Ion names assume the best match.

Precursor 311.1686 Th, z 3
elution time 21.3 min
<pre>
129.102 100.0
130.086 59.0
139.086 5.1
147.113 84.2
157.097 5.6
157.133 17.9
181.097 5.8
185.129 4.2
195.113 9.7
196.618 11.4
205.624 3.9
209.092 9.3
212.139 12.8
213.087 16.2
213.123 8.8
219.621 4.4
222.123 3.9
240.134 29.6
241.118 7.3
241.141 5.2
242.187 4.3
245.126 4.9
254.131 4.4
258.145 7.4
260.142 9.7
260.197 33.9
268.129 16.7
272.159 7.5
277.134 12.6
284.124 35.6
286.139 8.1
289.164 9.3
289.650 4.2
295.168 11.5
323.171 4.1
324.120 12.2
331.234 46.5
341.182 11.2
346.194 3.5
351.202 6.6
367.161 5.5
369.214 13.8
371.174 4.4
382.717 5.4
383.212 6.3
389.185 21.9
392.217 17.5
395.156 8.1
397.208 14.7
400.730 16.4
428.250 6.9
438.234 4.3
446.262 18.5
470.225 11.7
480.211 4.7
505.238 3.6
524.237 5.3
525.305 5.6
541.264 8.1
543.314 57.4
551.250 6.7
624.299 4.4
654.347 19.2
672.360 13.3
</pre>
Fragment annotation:
129.102  y1-18
130.086  y1-17
147.113  y1
157.133  int. AI-28
185.129  int. AI
213.087  int. PD
240.134  int. KE-18
242.187  y2-18
258.145  int. KE
260.142  b2
260.197  y2
272.159  y5(2+)
284.124  int. PDA
331.234  y3
371.174  b3-18
389.185  b3
392.217  y7-17(2+)
397.208  int. PDAI
400.730  y7(2+)
428.250  y4-18
446.262  y4
470.225  int. KEPD
525.305  y5-18
543.314  y5
654.347  y6-18
672.360  y6
Rank 1: MKEPDAIK
Est. probability: 99%
PTMs: none
Formula: C40H70N10O13S
Matched intensity: 70%
Cleavages seen: 7 of 7
Source protein: CUGBP Elav-like family member 3 (CELF3, Q5SZQ8)
Taxon: Homo sapiens

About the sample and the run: The specimen is from Homo sapiens. Peptides were generated by digestion with trypsin. Which fragmentation method? HCD.